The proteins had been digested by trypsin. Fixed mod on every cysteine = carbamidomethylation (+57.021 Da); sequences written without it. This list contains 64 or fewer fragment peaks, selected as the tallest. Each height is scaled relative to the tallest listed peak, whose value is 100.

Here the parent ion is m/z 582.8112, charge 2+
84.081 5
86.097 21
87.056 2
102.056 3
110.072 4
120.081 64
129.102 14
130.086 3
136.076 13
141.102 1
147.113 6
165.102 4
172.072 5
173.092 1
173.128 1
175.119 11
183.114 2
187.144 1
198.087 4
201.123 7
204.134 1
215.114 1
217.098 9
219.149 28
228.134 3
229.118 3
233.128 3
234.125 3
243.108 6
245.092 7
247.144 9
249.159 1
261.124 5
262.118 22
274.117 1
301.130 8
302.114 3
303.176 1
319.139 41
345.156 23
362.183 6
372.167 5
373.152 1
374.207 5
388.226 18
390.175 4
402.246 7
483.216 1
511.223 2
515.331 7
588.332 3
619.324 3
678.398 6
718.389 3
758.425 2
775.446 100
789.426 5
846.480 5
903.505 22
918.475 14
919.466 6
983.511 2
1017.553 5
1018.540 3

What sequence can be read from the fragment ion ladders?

Converting the precursor at m/z 582.8112 (2+) to neutral mass gives 1163.608 Da.

y ladder (C-terminus first), start = water + proton (19.018):
y1 175.119: +156.101 = R
y2 303.176: +128.057 = Q
y3 402.246: +99.070 = V
y4 515.331: +113.085 = L/I
y5 678.398: +163.067 = Y
y6 775.446: +97.048 = P
y7 846.480: +71.034 = A
y8 903.505: +57.025 = G
y9 1017.553: +114.048 = N
Beyond the last y ion, up to the whole peptide (MH+): 147.06 = F

b series from the N-terminal end, starting value H+ (1.007):
b2 262.118: +261.111 = perhaps F + N (order unknown)
b3 319.139: +57.021 = G
b4 390.175: +71.036 = A

Peptide: FNGAPYIVQR | calculated mass: 1163.609 Da. The masses do not tell L from I, so that choice is not read from the ladders.

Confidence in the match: 99%
Annotated peaks:
* 775.446 = y6
* 120.081 = Imm-F
* 319.139 = b3
* 262.118 = b2
* 903.505 = y8
* 86.097 = Imm-L/I
* 388.226 = y6(2+)
* 136.076 = Imm-Y
* 175.119 = y1
* 301.130 = b3-H2O
* 245.092 = b2-NH3
* 402.246 = y3
* 515.331 = y4
* 678.398 = y5
* 243.108 = internal-NGA
* 362.183 = a4
* 172.072 = internal-NG
* 372.167 = b4-H2O
* 1017.553 = y9
* 846.480 = y7
* 261.124 = internal-PY
* 374.207 = internal-PYI
* 390.175 = b4
* 233.128 = internal-PY-CO
* 234.125 = a2
* 302.114 = b3-NH3
* 228.134 = internal-VQ
* 758.425 = y6-NH3
* 87.056 = Imm-N
* 303.176 = y2
* 373.152 = b4-NH3